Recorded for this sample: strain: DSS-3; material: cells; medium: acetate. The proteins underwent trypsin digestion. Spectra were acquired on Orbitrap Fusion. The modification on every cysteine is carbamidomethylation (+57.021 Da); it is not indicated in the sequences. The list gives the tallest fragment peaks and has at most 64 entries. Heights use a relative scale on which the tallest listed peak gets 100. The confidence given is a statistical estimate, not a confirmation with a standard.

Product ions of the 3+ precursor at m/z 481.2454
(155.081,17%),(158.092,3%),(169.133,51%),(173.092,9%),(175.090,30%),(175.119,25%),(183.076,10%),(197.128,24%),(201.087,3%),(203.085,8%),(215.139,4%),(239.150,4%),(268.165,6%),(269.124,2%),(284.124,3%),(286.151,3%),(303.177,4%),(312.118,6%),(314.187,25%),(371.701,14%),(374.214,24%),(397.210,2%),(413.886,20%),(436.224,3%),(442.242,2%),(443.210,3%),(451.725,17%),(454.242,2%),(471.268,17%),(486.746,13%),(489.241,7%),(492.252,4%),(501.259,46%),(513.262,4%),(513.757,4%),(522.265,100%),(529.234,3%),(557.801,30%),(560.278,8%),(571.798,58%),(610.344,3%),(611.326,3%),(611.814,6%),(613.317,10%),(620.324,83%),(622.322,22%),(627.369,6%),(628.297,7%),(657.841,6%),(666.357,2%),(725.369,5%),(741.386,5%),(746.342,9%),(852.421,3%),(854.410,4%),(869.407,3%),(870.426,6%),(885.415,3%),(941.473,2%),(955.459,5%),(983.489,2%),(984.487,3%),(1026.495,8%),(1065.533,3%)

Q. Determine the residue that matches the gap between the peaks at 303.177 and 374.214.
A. A difference of 71.037 is observed; it matches alanine (A), residue mass 71.037.

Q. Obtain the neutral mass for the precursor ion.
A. Mass (neutral) 1440.714 Da, computed as (m/z − 1.00728) × 3.

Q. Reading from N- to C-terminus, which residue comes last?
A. Arginine, written R.

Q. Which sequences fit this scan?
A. AMPVATEDRPAQR
Estimated probability: 99%

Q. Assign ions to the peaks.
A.
- y9++, 522.265
- y11++, 620.324
- y10++, 571.798
- int. PV-CO, 169.133
- a2, 175.090
- y1, 175.119
- y5++, 314.187
- y3, 374.214
- int. PV, 197.128
- y11+++, 413.886
- y4, 471.268
- int. AT-H2O, 155.081
- y6++, 371.701
- y8++, 486.746
- int. AT, 173.092
- y9-NH3, 1026.495
- b2, 203.085
- y11-NH3++, 611.814
- int. PVA, 268.165
- y5, 627.369
- y8-NH3, 955.459
- y6-NH3, 725.369
- y9-H2O++, 513.262
- y7-NH3, 854.410
- y2, 303.177
- y11-H2O++, 611.326
- y1-NH3, 158.092
- y5-NH3, 610.344
- y2-NH3, 286.151
- y7++, 436.224
- y4-NH3, 454.242
Probable second peptide in the scan: EAEIVRGEADAQR/3 at m/z 481.91, with b2 201.087, b4 443.210, y4 489.241, y5 560.278, y7 746.342